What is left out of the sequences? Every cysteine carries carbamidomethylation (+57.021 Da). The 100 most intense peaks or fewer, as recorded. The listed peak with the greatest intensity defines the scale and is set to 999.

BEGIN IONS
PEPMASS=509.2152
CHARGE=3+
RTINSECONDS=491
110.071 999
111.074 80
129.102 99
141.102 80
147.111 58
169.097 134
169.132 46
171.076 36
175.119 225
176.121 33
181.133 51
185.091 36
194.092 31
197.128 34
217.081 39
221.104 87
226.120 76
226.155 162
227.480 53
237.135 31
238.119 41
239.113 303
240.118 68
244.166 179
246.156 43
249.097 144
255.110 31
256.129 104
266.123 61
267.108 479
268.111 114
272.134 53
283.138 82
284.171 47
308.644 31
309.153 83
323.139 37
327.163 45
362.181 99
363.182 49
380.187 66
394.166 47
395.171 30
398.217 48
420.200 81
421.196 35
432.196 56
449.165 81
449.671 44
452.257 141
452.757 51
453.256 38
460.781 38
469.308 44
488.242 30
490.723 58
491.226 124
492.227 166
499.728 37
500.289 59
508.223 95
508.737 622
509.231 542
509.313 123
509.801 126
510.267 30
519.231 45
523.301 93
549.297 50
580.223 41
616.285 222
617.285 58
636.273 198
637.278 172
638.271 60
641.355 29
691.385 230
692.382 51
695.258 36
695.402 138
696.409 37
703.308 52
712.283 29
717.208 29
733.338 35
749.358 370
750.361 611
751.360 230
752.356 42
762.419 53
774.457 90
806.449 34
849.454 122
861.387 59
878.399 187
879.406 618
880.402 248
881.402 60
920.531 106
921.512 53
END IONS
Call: HQGPCDQSPSPCR
ID confidence: 99%
PTMs: only the fixed ones | Monoisotopic mass: 1524.6198 Da | Matched intensity: 19% | Bond coverage: 10 of 12 | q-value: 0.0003 | Protein match: Agrin (AGRN, A0A3Q1LTY7) | Residues: 459-471 | Protein's organism: Bos taurus
Fragment matches:
110.07 → H immonium
175.12 → y1
616.29 → y5
249.10 → b2-NH3
283.14 → int(QGP)
420.20 → b4
111.07 → H immonium iso1
266.12 → b2
617.29 → y5 iso1
432.20 → y3
703.31 → y6
519.23 → y4
580.22 → b5
323.14 → b3
695.26 → b6
176.12 → y1 iso1
308.64 → y5^2

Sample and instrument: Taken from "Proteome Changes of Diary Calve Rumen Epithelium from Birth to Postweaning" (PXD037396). This one is from Bos taurus. Sample details: strain: Holstein; material: rumen epithelium. Peptides were produced with trypsin as the protease. Acquisition details: instrument Q Exactive HF, fragmentation HCD.